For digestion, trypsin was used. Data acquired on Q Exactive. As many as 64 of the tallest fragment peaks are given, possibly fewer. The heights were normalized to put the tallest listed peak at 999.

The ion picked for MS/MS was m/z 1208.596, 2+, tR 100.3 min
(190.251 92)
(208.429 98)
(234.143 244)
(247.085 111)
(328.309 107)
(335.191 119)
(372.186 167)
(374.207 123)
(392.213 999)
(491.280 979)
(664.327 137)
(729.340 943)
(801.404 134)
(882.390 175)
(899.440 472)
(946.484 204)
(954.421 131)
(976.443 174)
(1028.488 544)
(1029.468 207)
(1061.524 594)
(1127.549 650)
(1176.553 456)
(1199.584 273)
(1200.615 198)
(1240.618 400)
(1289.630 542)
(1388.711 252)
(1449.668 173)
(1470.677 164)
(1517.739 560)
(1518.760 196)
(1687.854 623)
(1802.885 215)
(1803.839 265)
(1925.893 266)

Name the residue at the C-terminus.
Residue: lysine (K).

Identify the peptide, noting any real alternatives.
KNELEDGIEVLDDQNNVVGTSK
How sure: 0.99
Lower-ranked matches: none found

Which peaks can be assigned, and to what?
[(234.143, "y2"), (335.191, "y3"), (372.186, "b3"), (374.207, "y4-H2O"), (392.213, "y4"), (491.280, "y5"), (729.340, "b6"), (801.404, "y8-NH3"), (899.440, "b8"), (946.484, "y9"), (1028.488, "b9"), (1061.524, "y10"), (1127.549, "b10"), (1176.553, "y11"), (1199.584, "parent-H2O²⁺"), (1240.618, "b11"), (1289.630, "y12"), (1388.711, "y13"), (1470.677, "b13"), (1517.739, "y14"), (1687.854, "y16"), (1802.885, "y17"), (1925.893, "b17")]

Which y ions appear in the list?
y2, y3, y4, y5, y9, y10, y11, y12, y13, y14, y16 and y17.